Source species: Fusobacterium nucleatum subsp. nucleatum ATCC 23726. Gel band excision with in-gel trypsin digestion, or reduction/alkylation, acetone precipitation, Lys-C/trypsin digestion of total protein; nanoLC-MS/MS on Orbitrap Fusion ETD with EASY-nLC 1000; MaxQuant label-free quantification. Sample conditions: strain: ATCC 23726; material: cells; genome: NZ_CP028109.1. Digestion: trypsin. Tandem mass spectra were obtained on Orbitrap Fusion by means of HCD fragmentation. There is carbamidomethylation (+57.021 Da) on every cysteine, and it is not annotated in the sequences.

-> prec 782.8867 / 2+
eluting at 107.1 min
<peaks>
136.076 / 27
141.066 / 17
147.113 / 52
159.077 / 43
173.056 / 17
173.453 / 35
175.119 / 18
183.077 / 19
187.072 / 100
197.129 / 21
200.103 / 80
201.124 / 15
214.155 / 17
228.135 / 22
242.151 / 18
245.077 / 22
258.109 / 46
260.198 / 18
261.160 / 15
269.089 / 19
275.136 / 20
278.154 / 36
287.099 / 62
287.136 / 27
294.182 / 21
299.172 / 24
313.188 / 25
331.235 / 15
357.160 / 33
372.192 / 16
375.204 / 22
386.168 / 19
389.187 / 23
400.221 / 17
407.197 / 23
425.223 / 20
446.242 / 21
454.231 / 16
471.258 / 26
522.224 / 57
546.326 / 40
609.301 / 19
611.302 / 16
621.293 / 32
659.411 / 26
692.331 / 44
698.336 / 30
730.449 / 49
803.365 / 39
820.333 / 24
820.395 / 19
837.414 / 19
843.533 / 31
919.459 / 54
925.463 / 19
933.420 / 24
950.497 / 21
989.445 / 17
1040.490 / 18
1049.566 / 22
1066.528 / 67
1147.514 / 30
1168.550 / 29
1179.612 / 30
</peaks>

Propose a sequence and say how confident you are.
GEAQLFVQAVDEMK, 99%

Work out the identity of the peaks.
y1 147.113; a2 159.077; b2 187.072; b3 258.109; y2 278.154; int(VQA) 299.172; int(AQL) 313.188; int(FVQ) 375.204; b4 386.168; y3-18 389.187; y3 407.197; int(FVQA) 446.242; y4 522.224; y5 621.293; y6 692.331; y7-17 803.365; y7 820.395; y8 919.459; y9 1066.528; y10 1179.612

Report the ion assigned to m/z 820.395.
At m/z 820.395 the ion is y7, which denotes the last 7 residues (QAVDEMK), charge 1+.

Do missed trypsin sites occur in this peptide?
No site was missed.